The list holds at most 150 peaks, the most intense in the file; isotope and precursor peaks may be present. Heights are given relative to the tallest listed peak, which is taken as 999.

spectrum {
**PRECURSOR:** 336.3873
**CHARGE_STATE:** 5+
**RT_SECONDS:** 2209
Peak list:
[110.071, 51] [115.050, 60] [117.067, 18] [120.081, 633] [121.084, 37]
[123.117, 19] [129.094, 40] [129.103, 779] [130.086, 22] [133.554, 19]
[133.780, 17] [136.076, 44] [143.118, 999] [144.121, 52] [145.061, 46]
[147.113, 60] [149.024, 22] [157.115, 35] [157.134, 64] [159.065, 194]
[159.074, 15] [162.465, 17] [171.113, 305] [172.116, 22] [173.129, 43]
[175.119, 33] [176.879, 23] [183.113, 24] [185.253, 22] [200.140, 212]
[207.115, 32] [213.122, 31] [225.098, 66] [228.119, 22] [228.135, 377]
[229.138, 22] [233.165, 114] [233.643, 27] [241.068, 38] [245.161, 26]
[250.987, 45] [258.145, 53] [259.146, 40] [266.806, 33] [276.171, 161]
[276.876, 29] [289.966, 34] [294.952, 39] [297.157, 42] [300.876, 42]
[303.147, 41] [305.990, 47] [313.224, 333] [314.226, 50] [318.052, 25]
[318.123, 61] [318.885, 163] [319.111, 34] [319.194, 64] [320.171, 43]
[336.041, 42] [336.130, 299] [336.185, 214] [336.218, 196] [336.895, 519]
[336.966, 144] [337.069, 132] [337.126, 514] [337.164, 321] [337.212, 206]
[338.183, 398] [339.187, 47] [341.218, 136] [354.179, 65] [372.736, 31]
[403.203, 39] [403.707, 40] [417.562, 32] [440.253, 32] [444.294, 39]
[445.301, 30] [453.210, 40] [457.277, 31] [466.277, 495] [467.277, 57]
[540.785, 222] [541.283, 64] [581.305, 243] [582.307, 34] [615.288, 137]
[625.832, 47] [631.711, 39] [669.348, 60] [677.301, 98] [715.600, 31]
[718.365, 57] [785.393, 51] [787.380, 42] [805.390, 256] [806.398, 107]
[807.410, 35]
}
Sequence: IGGISGIFKSHDYRK
Probability correct: 99%
Modifications: none; Chemical formula: C76H120N22O21; Share of listed intensity explained: 55%; Protein: Lariat debranching enzyme (DBR1, Q9UK59); Protein's organism: Homo sapiens; Precursor neutral mass: 1676.900 Da
Fragment annotation: 143.118 a2 | 129.103 y1-18 | 120.081 immonium F | 466.277 y3 | 228.135 b3 | 313.224 a4 | 171.113 b2 | 805.390 y6 | 581.305 y4 | 540.785 y8^2 | 200.140 a3 | 276.171 internal FK | 341.218 b4 | 806.398 y6 13C | 225.098 internal SH | 541.283 y8^2 13C | 147.113 y1 | 115.050 internal GG | 669.348 y11^2 | 718.365 y5 | 467.277 y3 13C | 258.145 internal GIS | 144.121 a2 13C | 110.071 immonium H | 314.226 a4 13C | 625.832 y10^2 | 145.061 internal SG | 136.076 immonium Y | 320.171 internal YR | 787.380 y6-18 | 403.707 y6^2 13C | 403.203 y6^2 | 121.084 immonium F 13C | 582.307 y4 13C | 417.562 y10^3 | 233.643 y3^2 | 130.086 y1-17 | 172.116 b2 13C | 229.138 b3 13C | 117.067 internal SG-28

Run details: Organism: Homo sapiens. Protein cleavage by trypsin. The data were collected using HCD fragmentation.